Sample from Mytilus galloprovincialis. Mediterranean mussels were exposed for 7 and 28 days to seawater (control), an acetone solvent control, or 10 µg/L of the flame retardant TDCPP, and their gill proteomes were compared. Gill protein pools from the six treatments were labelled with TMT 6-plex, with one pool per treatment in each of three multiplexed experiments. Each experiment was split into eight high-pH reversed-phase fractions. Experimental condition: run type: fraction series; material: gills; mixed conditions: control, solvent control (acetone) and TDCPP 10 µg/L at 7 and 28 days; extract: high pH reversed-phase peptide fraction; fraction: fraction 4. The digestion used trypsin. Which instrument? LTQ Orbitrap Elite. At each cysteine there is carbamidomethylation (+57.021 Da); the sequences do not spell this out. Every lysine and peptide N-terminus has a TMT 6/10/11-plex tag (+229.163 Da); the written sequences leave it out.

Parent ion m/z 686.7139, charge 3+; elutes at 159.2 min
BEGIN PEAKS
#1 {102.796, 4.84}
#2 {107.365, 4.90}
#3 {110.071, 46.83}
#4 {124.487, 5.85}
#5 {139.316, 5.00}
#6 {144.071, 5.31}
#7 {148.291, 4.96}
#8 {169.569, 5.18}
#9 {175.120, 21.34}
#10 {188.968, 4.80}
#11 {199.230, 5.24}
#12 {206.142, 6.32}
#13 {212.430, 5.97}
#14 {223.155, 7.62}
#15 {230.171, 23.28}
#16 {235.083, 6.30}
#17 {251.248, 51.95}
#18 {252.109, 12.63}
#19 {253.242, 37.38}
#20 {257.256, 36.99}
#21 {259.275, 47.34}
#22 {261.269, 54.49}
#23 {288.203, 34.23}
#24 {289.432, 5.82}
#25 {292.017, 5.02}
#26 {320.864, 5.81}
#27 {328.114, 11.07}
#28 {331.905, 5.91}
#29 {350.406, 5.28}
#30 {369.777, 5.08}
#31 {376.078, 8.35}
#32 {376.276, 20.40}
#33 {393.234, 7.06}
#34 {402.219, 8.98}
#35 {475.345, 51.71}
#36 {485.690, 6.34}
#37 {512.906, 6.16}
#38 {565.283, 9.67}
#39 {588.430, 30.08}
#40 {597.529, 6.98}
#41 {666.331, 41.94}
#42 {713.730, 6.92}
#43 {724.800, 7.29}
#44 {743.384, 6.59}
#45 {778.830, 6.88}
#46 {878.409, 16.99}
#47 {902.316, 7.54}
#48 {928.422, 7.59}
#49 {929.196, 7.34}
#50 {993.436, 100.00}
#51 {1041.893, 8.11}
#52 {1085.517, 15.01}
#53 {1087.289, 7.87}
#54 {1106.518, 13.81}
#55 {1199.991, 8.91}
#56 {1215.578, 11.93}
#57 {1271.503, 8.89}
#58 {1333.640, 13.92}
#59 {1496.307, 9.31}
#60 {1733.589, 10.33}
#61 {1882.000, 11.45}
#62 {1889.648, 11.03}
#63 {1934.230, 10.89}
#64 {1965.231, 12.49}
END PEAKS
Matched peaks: 376.276 [y1]; 475.345 [y2]; 588.430 [y3]; 402.219 [b2]; 565.283 [b3]; 666.331 [b4]; 878.409 [b6]; 993.436 [b7]; 1106.518 [b8]; 1333.640 [b10]; 328.114 [internal PDD]; 110.071 [imm H]; 230.171 [tag ion]
What it could be:
#1 GDYTPDDILNHIVK [0.99]
Formula: C87[13C]8H150N20[15N]2O28
Monoisotopic mass: 2057.1199 Da
Matched intensity: 39%
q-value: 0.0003
Protein match: Cholesterol 24-hydroxylase (MGAL_10B074565, A0A8B6F7M3)
Location: 277-290
Neutral mass: 2057.120 Da
Residues whose order the peaks leave open: G1-D2, P5-D6, L9-N10